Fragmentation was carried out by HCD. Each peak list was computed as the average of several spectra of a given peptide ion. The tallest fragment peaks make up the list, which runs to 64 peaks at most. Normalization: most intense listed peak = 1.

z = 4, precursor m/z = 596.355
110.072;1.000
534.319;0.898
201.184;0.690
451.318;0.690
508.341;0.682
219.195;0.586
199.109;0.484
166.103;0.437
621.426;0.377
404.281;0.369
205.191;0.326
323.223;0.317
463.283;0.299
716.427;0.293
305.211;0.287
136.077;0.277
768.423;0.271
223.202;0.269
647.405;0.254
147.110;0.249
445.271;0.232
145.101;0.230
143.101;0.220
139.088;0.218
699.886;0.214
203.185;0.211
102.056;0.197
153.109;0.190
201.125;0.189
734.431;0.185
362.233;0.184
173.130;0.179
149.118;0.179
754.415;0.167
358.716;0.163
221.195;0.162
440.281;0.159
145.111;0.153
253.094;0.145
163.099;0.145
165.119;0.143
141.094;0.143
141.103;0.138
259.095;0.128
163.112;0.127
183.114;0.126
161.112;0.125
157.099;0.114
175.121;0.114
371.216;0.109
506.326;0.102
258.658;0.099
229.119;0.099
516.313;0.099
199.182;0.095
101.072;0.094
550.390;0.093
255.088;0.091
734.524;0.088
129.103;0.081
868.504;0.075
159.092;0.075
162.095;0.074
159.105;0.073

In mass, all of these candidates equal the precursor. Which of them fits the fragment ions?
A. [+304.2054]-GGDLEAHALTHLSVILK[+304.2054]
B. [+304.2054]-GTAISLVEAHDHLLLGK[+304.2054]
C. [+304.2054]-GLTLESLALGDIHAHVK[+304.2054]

Candidate B: [+304.2054]-GTAISLVEAHDHLLLGK[+304.2054]. For the b and y ions, the match counts are 3 for A, 11 for B and 4 for C.

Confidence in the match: 99%
Explained peaks: 102.056 [imm(E)], 110.072 [imm(H)], 305.211 [whole tag], 362.233 [b1], 445.271 [b2-H2O], 451.318 [y1], 463.283 [b2], 506.326 [a3], 508.341 [y2], 516.313 [b3-H2O], 534.319 [b3], 621.426 [y3], 647.405 [b4], 699.886 [b11++], 716.427 [b5-H2O], 734.431 [b5], 768.423 [b12++], 868.504 [y13++]